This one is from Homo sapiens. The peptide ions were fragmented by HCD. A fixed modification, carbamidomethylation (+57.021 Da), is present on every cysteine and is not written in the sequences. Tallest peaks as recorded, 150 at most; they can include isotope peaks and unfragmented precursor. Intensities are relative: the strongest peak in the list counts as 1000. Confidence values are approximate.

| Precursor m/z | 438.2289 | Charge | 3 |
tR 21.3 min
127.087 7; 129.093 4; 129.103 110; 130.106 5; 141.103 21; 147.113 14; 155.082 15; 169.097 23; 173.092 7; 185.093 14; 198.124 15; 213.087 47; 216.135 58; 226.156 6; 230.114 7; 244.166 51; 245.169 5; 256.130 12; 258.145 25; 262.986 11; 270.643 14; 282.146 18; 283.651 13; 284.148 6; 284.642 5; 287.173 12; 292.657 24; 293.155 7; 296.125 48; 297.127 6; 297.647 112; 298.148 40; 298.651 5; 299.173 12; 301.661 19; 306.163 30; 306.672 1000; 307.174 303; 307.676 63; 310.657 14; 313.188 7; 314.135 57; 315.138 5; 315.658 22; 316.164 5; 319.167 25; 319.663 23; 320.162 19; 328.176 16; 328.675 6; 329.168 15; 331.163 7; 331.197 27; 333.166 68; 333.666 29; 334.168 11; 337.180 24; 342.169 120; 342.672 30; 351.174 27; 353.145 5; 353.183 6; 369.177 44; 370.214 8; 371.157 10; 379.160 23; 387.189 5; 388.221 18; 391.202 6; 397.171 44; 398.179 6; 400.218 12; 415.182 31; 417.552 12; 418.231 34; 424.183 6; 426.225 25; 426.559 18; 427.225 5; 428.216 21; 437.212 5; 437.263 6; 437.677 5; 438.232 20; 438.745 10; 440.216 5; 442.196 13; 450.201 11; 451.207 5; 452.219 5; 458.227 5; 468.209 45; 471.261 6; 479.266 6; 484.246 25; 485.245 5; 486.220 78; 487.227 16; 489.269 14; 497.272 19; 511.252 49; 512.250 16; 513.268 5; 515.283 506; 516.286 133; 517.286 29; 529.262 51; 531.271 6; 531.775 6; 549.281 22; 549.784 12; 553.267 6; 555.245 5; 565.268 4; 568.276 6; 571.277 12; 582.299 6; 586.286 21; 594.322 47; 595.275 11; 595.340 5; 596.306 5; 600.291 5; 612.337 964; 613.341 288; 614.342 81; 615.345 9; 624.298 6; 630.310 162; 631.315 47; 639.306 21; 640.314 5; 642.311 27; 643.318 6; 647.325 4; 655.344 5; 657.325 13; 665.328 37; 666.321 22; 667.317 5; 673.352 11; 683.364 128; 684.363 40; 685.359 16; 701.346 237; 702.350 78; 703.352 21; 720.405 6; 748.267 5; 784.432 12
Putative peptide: SKPDTTAPPSSPK
Probability correct: 0.99
Precursor mass error: -1.7 ppm | Share of listed intensity explained: 79% | Precursor neutral mass: 1311.665 Da | Stretches of unproven order: S1-K2
Fragment assignments:
129.103  y1-H2O
130.106  y1-H2O M+1
141.103  internal-AP-CO
147.113  y1
155.082  internal-TA-H2O
169.097  internal-AP
173.092  internal-TA
185.093  internal-PS
198.124  b2-H2O
213.087  internal-PD
216.135  b2
226.156  y2-H2O
244.166  y2
245.169  y2 M+1
256.130  b5-H2O++
258.145  y5++
282.146  internal-PPS
296.125  internal-PDT-H2O
297.127  internal-PDT-H2O M+1
306.672  y6++
307.174  y6++ M+1
307.676  y6++ M+2
313.188  b3
314.135  internal-PDT
315.138  internal-PDT M+1
315.658  b6++
331.197  y3
334.168  y10+++
342.169  b7-H2O++
342.672  b7-H2O++ M+1
351.174  b7++
353.183  internal-APPS
369.177  internal-PPSS
400.218  y4-H2O
415.182  internal-PDTT
418.231  y4
428.216  b4
438.232  precursor+++
486.220  internal-PDTTA
487.227  internal-PDTTA M+1
497.272  y5-H2O
511.252  b5-H2O
515.283  y5
516.286  y5 M+1
517.286  y5 M+2
529.262  b5
549.281  y11++
549.784  y11++ M+1
594.322  y6-H2O
612.337  y6
613.341  y6 M+1
614.342  y6 M+2
615.345  y6 M+3
630.310  b6
631.315  b6 M+1
673.352  a7
701.346  b7
702.350  b7 M+1
703.352  b7 M+2